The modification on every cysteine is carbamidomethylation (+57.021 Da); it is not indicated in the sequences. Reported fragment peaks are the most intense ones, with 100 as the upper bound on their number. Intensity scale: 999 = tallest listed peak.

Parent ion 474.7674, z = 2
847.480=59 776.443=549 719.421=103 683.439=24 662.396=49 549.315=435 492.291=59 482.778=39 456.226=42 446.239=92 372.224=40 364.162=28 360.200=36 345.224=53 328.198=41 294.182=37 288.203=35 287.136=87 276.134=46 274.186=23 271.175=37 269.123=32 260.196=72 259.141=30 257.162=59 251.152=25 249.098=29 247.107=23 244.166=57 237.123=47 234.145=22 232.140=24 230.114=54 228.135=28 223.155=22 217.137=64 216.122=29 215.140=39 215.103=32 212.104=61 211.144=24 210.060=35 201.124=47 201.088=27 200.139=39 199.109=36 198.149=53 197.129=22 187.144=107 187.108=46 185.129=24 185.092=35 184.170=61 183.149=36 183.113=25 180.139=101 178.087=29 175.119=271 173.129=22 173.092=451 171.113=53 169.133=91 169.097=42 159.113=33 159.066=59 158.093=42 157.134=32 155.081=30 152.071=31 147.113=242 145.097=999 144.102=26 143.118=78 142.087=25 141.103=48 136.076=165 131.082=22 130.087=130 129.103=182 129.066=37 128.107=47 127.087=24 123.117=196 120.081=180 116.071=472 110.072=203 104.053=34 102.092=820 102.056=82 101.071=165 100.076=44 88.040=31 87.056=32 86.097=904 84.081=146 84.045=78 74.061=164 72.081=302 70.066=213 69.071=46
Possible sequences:
#1 TAGGIGFAVR (confidence 99%)
Formula: C42H69N13O12 | Monoisotopic mass: 947.5189 Da | Precursor error: +1.5 ppm | Matched intensity: 51% | Protein: Calponin-homology (CH) domain-containing protein (cpn-3, O01542) | Location: 6-15 | Protein's organism: Caenorhabditis elegans | Termini: one end was not made by the enzyme | Order not shown by the fragments: none
Explained peaks: 175.119 y1; 274.186 y2; 345.224 y3; 492.291 y4; 549.315 y5; 662.396 y6; 719.421 y7; 776.443 y8; 847.480 y9; 173.092 b2; 230.114 b3; 287.136 b4; 158.093 y1-NH3; 257.162 y2-NH3; 328.198 y3-NH3; 155.081 b2-H2O; 212.104 b3-H2O; 269.123 b4-H2O; 74.061 a1; 145.097 a2; 259.141 a4; 101.071 int AG-CO; 129.066 int AG; 143.118 int GI-CO; 171.113 int GI; 228.135 int GGI; 276.134 int GFA; 72.081 V immonium; 86.097 L/I immonium; 120.081 F immonium

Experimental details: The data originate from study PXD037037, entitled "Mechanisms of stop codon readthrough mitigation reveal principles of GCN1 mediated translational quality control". Organisms in this study: Caenorhabditis elegans and Homo sapiens. The digest was prepared with trypsin. Instrument and fragmentation method: Q Exactive HF, HCD.